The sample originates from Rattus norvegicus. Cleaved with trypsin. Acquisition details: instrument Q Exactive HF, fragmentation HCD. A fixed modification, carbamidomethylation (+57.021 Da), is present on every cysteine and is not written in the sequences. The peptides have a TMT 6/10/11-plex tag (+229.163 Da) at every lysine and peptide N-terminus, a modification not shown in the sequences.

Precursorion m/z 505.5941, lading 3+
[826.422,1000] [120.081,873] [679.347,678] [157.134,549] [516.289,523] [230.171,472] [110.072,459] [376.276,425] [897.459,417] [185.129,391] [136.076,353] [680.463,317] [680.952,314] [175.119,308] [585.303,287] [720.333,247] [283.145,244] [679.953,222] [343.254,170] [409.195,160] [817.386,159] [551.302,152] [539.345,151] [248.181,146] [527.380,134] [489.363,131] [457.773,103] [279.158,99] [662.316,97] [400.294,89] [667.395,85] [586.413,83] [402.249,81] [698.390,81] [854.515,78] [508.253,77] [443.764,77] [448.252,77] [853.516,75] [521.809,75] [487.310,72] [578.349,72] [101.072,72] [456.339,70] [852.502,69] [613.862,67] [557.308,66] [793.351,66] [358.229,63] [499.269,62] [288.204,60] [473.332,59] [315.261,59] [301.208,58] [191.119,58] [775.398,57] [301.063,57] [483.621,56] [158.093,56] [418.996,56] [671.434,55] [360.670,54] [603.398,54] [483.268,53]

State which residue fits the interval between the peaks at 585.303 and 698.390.
Here the gap is 113.087, a match for leucine or isoleucine (L/I) with its residue mass of 113.084.

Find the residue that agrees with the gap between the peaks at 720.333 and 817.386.
With a residue mass of 97.053, proline (P) matches the gap of 97.053.

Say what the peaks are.
175.119 -> y1, 508.253 -> y4, 720.333 -> y6, 360.670 -> y6(2+), 817.386 -> y7, 409.195 -> y7(2+), 585.303 -> b3, 698.390 -> b4, 158.093 -> y1-NH3, 557.308 -> a3, 110.072 -> imm H, 120.081 -> imm F, 230.171 -> intact tag

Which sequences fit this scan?
MSHLPPDFEGR
Probability correct: 99%
Not ruled out: -

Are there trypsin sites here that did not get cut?
The peptide contains none.

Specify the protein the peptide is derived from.
Vacuolar protein sorting-associated protein 28 homolog (Vps28, B5DEN9), residues 174 to 184 (not unique: other genes encoding it, 1).

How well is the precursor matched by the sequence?
Error +3.6 ppm vs. calculated m/z 505.5923.

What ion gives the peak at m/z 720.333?
The peak at m/z 720.333 is the ion y6, which here means the last 6 residues (PDFEGR), charge 1+.